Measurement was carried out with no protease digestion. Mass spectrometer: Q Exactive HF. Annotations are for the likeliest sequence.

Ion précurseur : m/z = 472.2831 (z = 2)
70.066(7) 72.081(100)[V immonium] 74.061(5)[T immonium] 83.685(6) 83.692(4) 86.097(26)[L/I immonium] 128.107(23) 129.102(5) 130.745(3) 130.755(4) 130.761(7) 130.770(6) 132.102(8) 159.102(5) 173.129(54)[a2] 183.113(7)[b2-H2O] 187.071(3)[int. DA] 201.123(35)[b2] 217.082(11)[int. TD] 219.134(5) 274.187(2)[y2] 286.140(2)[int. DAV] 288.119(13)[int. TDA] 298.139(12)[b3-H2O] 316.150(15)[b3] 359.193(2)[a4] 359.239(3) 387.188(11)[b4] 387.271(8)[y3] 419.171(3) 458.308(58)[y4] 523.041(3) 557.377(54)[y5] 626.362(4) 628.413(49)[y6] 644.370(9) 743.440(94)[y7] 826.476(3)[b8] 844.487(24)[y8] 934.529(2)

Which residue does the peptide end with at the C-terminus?
That is valine (V).

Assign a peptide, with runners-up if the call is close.
VTDAVALRV (99%)

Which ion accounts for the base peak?
Ion: V immonium. m/z: 72.081. Corresponds to the immonium ion of valine.